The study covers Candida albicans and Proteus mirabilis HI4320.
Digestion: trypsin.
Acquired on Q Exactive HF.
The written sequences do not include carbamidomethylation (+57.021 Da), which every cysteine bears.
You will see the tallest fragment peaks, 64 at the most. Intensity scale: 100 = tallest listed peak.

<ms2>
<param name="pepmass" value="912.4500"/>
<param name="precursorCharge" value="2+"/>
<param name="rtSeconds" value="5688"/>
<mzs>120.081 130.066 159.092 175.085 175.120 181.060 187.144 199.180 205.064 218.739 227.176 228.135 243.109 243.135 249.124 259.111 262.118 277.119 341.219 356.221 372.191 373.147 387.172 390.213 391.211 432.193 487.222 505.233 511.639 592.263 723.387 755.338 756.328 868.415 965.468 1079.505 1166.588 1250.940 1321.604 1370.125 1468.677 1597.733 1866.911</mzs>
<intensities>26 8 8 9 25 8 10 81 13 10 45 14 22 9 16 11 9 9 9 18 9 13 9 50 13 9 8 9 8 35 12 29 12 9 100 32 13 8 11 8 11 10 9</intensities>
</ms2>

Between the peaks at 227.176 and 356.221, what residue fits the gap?
It works out to 129.045, which fits glutamate (E) (residue mass 129.043).

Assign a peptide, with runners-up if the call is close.
#1 IIEFNQNPLYSDQSR | 99%

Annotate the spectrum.
120.081 [immonium F], 175.120 [y1], 199.180 [a2], 227.176 [b2], 243.109 [internal-NQ], 243.135 [internal-IE], 249.124 [internal-EF-CO], 262.118 [internal-FN], 277.119 [internal-EF], 356.221 [b3], 390.213 [y3], 487.222 [y4-H2O], 505.233 [y4], 592.263 [y5], 755.338 [y6], 868.415 [y7], 965.468 [y8], 1079.505 [y9], 1321.604 [y11], 1468.677 [y12], 1597.733 [y13]

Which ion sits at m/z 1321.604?
The ion at m/z 1321.604 is y11, corresponding to the last 11 residues (NQNPLYSDQSR), charge 1+.